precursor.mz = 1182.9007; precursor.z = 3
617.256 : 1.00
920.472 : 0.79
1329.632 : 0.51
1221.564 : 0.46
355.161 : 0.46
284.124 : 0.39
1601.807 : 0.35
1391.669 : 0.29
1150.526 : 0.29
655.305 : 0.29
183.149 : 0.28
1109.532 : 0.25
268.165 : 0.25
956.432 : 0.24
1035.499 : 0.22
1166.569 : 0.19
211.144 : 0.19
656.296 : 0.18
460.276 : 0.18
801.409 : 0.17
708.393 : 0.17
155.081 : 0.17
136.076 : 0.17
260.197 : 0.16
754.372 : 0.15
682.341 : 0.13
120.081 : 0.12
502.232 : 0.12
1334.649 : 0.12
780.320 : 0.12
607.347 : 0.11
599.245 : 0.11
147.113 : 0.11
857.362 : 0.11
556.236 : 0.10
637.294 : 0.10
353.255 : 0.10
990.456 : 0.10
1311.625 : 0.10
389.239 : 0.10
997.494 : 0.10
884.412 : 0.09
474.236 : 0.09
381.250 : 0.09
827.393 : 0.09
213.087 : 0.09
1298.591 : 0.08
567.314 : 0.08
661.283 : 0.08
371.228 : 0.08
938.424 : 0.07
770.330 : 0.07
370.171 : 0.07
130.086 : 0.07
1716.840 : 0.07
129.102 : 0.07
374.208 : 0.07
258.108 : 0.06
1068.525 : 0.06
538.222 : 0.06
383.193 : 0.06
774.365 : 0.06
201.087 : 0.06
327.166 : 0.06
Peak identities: {"147.113": "y1 +K", "260.197": "y2 +L", "389.239": "y3 +E", "460.276": "y4 +A", "607.347": "y5 +F", "708.393": "y6 +T", "920.472": "y8 +PD", "1035.499": "y9 +D", "1150.526": "y10 +D", "1221.564": "y11 +A", "1334.649": "y12 +L", "1391.669": "y13 +G", "1601.807": "y15 +PL", "801.409": "y15(2+)", "1716.840": "y16 +D", "1109.532": "y21(2+)", "655.305": "b8", "754.372": "b9 +V", "956.432": "b11 +SD", "1166.569": "b13 +PL", "1329.632": "b14 +Y", "129.102": "y1-H2O", "130.086": "y1-NH3", "371.228": "y3-H2O", "637.294": "b8-H2O", "938.424": "b11-H2O", "1311.625": "b14-H2O", "155.081": "int(GP)", "183.149": "int(PL-CO)", "201.087": "int(EA)", "211.144": "int(PL)", "213.087": "int(DP)", "258.108": "int(AGE)", "268.165": "int(PLG)", "284.124": "int(PGE)", "355.161": "int(PAGE)", "374.208": "int(PLY)", "381.250": "int(PLGL)", "383.193": "int(DPLG)", "502.232": "int(PGEAF)", "567.314": "int(PLGLAD)", "617.256": "int(PGEAFD)", "661.283": "int(PDTFAE)", "120.081": "immonium F", "136.076": "immonium Y"}
Ranking:
#1 VSGGPAGEVSDPLYPGEAFDPLGLADDPDTFAELK, probability 0.99
Molecular formula: C159H236N36O56
Theoretical neutral mass: 3545.6726 Da
Bond coverage: 19 of 34
Protein match: Chlorophyll a-b binding protein, chloroplastic (D9Q98_001760, A0A9D4TV63)
Protein positions: 156-190
Measured neutral mass: 3545.680 Da

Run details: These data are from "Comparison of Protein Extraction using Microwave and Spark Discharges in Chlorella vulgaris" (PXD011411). Sample from Chlorella vulgaris. Experimental condition: material: whole cells; treatment: spark discharge; extract: pellet; time: directly processed. Protease for the digest: trypsin. Fragmentation was carried out by HCD, with Q Exactive as the instrument.